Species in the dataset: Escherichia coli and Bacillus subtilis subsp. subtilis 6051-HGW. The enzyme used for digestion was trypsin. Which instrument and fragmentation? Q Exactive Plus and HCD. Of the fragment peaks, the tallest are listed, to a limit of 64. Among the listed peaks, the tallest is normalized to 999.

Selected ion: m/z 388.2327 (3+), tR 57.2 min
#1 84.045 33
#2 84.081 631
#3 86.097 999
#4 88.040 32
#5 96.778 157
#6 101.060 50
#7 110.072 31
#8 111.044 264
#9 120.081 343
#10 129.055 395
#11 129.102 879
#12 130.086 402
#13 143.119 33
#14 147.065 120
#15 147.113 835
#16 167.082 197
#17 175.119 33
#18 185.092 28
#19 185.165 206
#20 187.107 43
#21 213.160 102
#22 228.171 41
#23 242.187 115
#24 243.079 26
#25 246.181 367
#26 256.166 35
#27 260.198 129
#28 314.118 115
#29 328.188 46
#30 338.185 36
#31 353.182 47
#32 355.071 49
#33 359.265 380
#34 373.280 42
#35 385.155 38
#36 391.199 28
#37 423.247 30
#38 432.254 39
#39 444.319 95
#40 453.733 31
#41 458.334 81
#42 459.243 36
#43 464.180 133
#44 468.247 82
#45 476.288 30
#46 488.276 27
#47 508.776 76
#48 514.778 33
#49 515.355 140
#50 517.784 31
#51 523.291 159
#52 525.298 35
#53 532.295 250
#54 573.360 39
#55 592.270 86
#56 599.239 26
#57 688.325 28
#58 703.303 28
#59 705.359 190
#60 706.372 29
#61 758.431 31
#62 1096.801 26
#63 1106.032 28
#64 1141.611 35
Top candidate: LKFSNDVIVK (99%)
Modified residues: none; Monoisotopic mass: 1161.6758 Da; From protein: Uncharacterized protein YxkC (yxkC, P94356); Residues: 169-178; Taxon: Bacillus subtilis; Neutral mass: 1161.676 Da
Fragment ions:
84.081  K-NH3 immonium
86.097  L/I immonium
88.040  D immonium
120.081  F immonium
129.102  y1-H2O
130.086  y1-NH3
147.113  y1
185.165  internal-VI-CO
213.160  internal-VI
228.171  y2-H2O
242.187  b2
246.181  y2
328.188  internal-DVI
353.182  b6++
359.265  y3
458.334  y4
464.180  internal-FSND
476.288  b4
525.298  y9++
573.360  y5
688.325  b6-NH3
705.359  b6